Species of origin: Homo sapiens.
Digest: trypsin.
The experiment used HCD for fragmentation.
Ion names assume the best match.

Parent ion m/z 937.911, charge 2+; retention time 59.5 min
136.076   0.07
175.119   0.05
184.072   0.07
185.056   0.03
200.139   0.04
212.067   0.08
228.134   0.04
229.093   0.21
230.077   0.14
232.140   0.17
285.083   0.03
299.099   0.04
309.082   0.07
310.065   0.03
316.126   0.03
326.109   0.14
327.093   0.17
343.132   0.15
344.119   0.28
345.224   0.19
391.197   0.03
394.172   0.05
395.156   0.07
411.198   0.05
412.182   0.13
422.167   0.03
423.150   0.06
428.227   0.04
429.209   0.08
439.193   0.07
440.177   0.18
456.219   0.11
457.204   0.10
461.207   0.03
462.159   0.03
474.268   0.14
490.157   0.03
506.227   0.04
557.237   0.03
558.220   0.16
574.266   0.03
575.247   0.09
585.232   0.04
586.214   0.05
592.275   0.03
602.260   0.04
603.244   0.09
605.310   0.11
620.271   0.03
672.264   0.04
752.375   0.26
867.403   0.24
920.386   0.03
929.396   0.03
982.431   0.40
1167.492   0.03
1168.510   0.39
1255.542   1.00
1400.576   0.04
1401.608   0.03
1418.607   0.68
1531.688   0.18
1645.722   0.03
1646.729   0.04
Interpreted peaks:
136.076 → imm Y
175.119 → y1
212.067 → b2-NH3
229.093 → b2
230.077 → internal NN[Deamidated]
232.140 → y2
316.126 → a3
326.109 → b3-H2O
327.093 → b3-NH3
344.119 → b3
345.224 → y3
429.209 → a4
439.193 → b4-H2O
440.177 → b4-NH3
457.204 → b4
474.268 → y4
506.227 → internal NN[Deamidated]LY
592.275 → a5
602.260 → b5-H2O
603.244 → b5-NH3
605.310 → y5
620.271 → b5
752.375 → y6
867.403 → y7
929.396 → prec-NH3++
982.431 → y8
1168.510 → y9
1255.542 → y10
1418.607 → y11
1531.688 → y12
1646.729 → y13
Top candidate: NNN[Deamidated]LYSWDDFMELGR
Chance of being right: 45%
Runners-up: NN[Deamidated]NLYSWDDFMELGR [40%]; N[Deamidated]NNLYSWDDFMELGR [10%]
Protein match: Long-chain-fatty-acid--CoA ligase ACSBG2 (ACSBG2, Q5FVE4)
Protein positions: 191-205
Neutral mass: 1873.807 Da